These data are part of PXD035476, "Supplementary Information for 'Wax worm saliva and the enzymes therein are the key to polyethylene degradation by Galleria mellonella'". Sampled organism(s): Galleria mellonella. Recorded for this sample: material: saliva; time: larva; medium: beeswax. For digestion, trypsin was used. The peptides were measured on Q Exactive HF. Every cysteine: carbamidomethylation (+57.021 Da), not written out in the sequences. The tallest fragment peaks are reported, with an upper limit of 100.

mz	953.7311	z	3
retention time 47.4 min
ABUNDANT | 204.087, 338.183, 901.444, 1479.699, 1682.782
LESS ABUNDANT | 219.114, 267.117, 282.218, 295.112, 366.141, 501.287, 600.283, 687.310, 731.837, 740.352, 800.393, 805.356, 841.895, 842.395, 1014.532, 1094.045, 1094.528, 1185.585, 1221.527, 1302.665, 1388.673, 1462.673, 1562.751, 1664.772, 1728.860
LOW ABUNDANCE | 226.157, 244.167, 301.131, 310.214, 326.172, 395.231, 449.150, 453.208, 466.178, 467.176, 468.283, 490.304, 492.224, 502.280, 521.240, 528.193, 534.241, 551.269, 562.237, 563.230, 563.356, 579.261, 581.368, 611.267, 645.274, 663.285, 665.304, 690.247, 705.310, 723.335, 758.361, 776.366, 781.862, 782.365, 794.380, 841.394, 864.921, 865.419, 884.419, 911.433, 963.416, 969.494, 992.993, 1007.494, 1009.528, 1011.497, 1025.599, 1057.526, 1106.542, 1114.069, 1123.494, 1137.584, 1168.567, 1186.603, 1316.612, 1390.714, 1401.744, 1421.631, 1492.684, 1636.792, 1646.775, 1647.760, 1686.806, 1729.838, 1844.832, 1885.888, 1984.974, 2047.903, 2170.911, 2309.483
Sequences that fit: {"YMGN(HexNAc2Hex6)LTLSFDYR with an M+1 precursor": 0.90}
Formula: C119H184N18O60S
Calculated monoisotopic mass: 2857.1621 Da
Explained intensity: 64%
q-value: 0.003
Order taken from the database: G3-N4, Y11-R12
Annotated peaks:
- HexNAc oxonium, 204.09
- a2, 267.12
- b2, 295.11
- y2, 338.18
- HexHexNAc oxonium, 366.14
- b4-NH3, 449.15
- y3, 453.21
- b4, 466.18
- Hex2HexNAc oxonium, 528.19
- a5, 551.27
- b5-NH3, 562.24
- b5, 579.26
- y4, 600.28
- b6-NH3, 663.29
- y5, 687.31
- Y0^2+, 740.35
- b7-NH3, 776.37
- y6, 800.39
- Y1^2+, 841.90
- Y1^2+ M+1, 842.40
- y7-NH3, 884.42
- y7, 901.44
- y8, 1014.53
- y10-NH3, 1168.57
- y10, 1185.59
- y11, 1316.61
- Y0, 1479.70
- Y1, 1682.78
- Y2, 1885.89
- Y3, 2047.90